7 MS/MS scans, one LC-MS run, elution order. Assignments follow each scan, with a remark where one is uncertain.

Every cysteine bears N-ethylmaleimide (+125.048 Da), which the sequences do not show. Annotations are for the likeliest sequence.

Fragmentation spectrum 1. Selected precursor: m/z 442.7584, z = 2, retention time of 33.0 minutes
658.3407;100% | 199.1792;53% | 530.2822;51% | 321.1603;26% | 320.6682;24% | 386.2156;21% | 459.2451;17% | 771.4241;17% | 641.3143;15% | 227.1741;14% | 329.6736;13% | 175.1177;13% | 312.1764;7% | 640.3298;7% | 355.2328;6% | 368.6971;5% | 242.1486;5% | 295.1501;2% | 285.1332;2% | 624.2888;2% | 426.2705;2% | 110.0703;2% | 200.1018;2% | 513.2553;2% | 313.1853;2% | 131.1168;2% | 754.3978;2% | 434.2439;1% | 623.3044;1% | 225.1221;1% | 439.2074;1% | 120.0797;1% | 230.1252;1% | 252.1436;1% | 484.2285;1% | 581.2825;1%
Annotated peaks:
mz,ion
110.07,Imm-H
120.08,Imm-F
175.12,y1
199.18,a2
200.10,int. QA
227.17,b2
242.15,int. LQ
285.13,int. FH
295.15,y2-NH3
312.18,y2
313.19,int. LQA
321.16,y5-NH3 2+
329.67,y5 2+
355.23,b3
386.22,y6 2+
426.27,b4
434.24,precursor-NH3 2+
459.25,y3
484.23,int. QAFH
513.26,y4-NH3
530.28,y4
641.31,y5-NH3
658.34,y5
754.40,y6-NH3
771.42,y6
Putative peptide: LLQAFHR (high, 99%)
Monoisotopic mass: 883.5028 Da

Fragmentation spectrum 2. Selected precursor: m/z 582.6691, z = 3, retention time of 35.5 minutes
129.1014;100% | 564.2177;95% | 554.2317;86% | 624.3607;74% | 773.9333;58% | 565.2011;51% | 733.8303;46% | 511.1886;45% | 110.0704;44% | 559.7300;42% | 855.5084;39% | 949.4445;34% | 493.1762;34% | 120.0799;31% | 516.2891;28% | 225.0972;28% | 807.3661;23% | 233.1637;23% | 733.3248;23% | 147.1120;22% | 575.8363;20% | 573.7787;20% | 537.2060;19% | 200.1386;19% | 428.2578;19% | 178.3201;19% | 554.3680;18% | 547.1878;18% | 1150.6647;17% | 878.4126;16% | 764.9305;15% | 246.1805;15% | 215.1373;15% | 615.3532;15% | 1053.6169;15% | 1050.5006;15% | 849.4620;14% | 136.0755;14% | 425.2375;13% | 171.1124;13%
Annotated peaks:
mz,ion
129.10,y1-H2O
147.11,y1
200.14,b2
428.26,y7 2+
516.29,y14 3+
575.84,y10 2+
615.35,y11-H2O 2+
624.36,y11 2+
764.93,y14-H2O 2+
773.93,y14 2+
855.51,y7
1053.62,y9
1150.66,y10
Putative peptide: AKPTTPPPTPSKPWLK (fairly high, 90%)
Monoisotopic mass: 1744.9876 Da | Protein: Uncharacterized protein (FGENESH: predicted gene_17.92, A0A0K3CQW0)

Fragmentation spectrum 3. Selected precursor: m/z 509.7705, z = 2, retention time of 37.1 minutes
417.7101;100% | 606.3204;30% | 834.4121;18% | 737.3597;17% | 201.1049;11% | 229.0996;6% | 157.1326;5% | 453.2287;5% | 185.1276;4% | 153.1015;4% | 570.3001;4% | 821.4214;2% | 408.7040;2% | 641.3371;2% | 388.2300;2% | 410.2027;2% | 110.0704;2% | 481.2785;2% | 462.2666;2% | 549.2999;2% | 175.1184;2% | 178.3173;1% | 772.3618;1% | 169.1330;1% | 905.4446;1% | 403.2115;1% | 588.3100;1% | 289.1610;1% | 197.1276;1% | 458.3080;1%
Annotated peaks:
mz,ion
157.13,a2
175.12,y1
185.13,b2
201.10,int. PM-CO
229.10,int. PM
408.70,y8-H2O 2+
417.71,y8 2+
453.23,y9 2+
462.27,y4
549.30,y5
588.31,y6-H2O
606.32,y6
737.36,y7
834.41,y8
905.44,y9
Putative peptide: LAPMGSSLSR (high, 99%)
Monoisotopic mass: 1017.5277 Da

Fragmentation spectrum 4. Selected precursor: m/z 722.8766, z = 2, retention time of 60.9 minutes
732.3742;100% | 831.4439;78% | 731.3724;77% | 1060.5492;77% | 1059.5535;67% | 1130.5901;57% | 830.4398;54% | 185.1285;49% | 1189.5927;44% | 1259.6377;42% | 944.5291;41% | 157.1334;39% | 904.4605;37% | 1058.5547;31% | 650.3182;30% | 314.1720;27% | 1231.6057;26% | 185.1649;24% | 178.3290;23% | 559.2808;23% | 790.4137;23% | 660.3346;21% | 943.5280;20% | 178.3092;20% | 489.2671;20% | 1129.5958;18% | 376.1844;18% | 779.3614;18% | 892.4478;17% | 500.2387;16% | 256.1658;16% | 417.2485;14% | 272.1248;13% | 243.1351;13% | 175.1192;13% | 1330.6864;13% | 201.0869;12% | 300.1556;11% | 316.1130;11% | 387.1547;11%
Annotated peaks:
mz,ion
256.17,b3
376.18,y3
489.27,y4
790.41,y7
904.46,y8
1060.55,y10
1189.59,y11
Putative peptide: AAIEGVNGMLLNDK (fairly high, 90%)
Monoisotopic mass: 1443.7392 Da
Probable co-eluting peptide: LAEADLVAQDLER [z=2] - y1 175.12, b2 185.13, b3 314.17, y3 417.25, b5 500.24, y5 660.33, y6 731.37, y7 830.44, y8 943.53, y9 1058.55, y10 1129.60

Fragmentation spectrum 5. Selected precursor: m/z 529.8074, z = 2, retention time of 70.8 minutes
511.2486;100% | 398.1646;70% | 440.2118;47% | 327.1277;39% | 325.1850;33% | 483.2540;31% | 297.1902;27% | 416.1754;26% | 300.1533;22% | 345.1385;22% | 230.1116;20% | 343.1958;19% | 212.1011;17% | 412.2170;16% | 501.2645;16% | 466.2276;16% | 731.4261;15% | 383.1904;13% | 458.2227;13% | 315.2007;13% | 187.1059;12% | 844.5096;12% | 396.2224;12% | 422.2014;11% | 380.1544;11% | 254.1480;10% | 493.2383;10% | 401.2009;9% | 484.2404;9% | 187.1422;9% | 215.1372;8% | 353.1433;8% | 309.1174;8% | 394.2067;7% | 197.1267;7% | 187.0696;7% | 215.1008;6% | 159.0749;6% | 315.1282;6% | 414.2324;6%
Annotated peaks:
mz,ion
187.11,a2
215.10,b2
731.43,y7
844.51,y8
Putative peptide: DVISGVDLLK (low, 60%); else something else (low, 40%)

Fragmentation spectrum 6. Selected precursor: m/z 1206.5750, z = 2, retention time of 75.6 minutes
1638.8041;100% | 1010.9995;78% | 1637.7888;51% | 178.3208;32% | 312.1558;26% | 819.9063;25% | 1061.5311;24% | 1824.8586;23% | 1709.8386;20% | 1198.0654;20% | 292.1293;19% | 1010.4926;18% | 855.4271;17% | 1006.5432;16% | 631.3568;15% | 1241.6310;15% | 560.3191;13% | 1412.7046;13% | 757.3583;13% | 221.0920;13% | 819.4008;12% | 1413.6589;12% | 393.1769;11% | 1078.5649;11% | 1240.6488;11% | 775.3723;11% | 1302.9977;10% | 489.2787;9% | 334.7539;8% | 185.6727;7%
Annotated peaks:
mz,ion
221.09,b2
292.13,b3
312.16,int. PVD
393.18,b4
489.28,y4
560.32,y5
631.36,y6
757.36,b8-H2O
775.37,b8
819.40,y15 2+
1006.54,y9
1010.49,y19 2+
1198.07,precursor-NH3 2+
1240.65,y11
1412.70,y13
1637.79,y15
1638.80,y15 isotope
Putative peptide: GYATPVDAPQGDYAFEVAASNLR (fairly high, 90%)
Monoisotopic mass: 2411.1394 Da

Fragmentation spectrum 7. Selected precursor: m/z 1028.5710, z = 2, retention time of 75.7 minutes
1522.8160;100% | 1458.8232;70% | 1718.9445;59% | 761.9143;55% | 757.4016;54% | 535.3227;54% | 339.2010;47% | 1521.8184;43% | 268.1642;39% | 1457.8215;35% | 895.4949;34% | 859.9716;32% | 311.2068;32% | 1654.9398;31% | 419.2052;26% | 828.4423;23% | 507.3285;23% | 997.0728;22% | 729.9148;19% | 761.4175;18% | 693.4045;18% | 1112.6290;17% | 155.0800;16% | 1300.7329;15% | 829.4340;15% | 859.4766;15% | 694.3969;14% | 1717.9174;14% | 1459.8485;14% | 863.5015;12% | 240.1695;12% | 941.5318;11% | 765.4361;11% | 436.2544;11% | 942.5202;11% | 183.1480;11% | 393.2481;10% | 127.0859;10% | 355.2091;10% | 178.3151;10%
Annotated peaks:
mz,ion
127.09,a2
155.08,b2
240.17,a3
268.16,b3
311.21,a4
339.20,b4
355.21,y3-CH4SO
419.21,y3
436.25,b5
507.33,a6
535.32,b6
693.40,y6-CH4SO
757.40,y6
761.42,y14 2+
828.44,y7
859.48,y16 2+
941.53,y8
1457.82,y14-CH4SO
1521.82,y14
1717.92,y16
Putative peptide: GPIAPVPANQGLLAPLQPM[Oxidation]R (fairly high, 90%)
Monoisotopic mass: 2055.1299 Da

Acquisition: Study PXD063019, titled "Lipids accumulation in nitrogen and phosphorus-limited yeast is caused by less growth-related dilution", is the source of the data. The study covers Yarrowia lipolytica and Rhodotorula toruloides. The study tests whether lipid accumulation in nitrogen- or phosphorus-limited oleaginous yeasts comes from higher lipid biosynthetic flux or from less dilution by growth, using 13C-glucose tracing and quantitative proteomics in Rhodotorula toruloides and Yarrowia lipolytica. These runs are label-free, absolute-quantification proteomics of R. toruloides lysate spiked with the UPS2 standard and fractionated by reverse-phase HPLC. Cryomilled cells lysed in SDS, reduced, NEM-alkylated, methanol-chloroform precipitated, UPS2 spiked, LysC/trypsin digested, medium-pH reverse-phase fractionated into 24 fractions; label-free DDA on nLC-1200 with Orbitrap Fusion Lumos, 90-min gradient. Proteins were digested with trypsin. How were the ions fragmented? By HCD.